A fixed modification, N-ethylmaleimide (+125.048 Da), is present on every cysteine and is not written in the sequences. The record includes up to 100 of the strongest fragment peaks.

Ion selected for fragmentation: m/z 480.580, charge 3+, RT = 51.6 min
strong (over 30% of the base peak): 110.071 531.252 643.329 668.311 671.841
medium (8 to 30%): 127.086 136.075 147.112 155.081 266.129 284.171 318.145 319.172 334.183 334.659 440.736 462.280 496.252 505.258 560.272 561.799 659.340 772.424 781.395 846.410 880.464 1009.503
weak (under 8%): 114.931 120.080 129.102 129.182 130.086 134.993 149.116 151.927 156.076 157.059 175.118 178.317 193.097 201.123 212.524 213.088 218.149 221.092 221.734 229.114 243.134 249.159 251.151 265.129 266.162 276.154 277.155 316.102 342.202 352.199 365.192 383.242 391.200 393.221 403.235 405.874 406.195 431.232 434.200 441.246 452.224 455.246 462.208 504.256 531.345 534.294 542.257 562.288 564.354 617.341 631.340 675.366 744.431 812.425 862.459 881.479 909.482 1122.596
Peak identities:
175.118 y1
319.172 y3
434.200 y4
531.252 y5
266.129 y5++
668.311 y6
334.659 y6++
781.395 y7
391.200 y7++
880.464 y8
440.736 y8++
1009.503 y9
505.258 y9++
1122.596 y10
561.799 y10++
643.329 y11++
671.841 y12++
155.081 b2
318.145 b3
431.232 b4
560.272 b5
659.340 b6
772.424 b7
909.482 b8
455.246 b8++
862.459 y8-H2O
496.252 y9-H2O++
542.257 b5-H2O
127.086 a2
403.235 a4
744.431 a7
193.097 int(GY-CO)
213.088 int(PD)
221.092 int(GY)
243.134 int(LE)
249.159 int(YL-CO)
251.151 int(LH)
277.155 int(YL)
342.202 int(LEV)
406.195 int(YLE)
110.071 Imm-H
136.075 Imm-Y
Potential peptides:
- PGYLEVLHPDGSR [almost certain, 99%]
Monoisotopic mass: 1438.7205 Da
Intensity explained: 78%
Bonds covered: 11 of 12
Neutral mass: 1438.718 Da

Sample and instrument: Organisms in this study: Yarrowia lipolytica and Rhodotorula toruloides. Experimental condition: strain: IFO0880; material: cells; method: label-free data-dependent acquisition, Orbitrap Fusion Lumos. Protease: trypsin. Method used for fragmentation: HCD.